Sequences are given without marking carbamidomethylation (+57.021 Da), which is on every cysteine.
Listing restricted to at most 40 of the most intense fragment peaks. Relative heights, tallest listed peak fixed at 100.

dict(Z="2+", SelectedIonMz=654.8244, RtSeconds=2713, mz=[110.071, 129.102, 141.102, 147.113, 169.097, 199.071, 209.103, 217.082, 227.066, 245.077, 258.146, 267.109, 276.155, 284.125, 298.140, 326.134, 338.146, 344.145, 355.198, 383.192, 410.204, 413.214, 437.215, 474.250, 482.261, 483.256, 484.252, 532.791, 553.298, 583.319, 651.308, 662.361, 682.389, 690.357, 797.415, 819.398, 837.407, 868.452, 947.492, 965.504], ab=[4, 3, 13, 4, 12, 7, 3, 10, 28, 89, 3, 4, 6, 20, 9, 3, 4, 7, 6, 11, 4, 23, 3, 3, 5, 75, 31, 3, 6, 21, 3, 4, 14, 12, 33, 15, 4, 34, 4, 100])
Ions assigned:
- imm H, 110.07
- y1-H2O, 129.10
- internal-PA-CO, 141.10
- y1, 147.11
- internal-PA, 169.10
- internal-AH, 209.10
- a2, 217.08
- b2-H2O, 227.07
- b2, 245.08
- y2-H2O, 258.15
- internal-HE, 267.11
- y2, 276.16
- internal-PAD, 284.13
- b3-H2O, 326.13
- internal-AHE, 338.15
- b3, 344.15
- internal-DVPA, 383.19
- y3, 413.21
- internal-VAHE, 437.22
- y9-H2O++, 474.25
- internal-PADVV, 482.26
- y9++, 483.26
- y4, 484.25
- y10++, 532.79
- internal-PADVVA, 553.30
- y5, 583.32
- y6, 682.39
- y7, 797.42
- y8, 868.45
- y9-H2O, 947.49
- y9, 965.50
Assignment: EDVPADVVAHEK 0.99
Modifications: none
Calculated mass: 1307.6357 Da
Mass error: -1.1 ppm
Protein match: Elongation factor Ts (tsf, A0A857DHD2)
Species: Dehalobacter restrictus
Stretches of unproven order: E1-D2

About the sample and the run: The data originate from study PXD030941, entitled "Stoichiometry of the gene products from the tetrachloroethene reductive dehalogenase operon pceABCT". Organism(s): Dehalobacter restrictus. Digested with trypsin. Spectra were acquired by HCD fragmentation; the instrument was Orbitrap Exploris 480.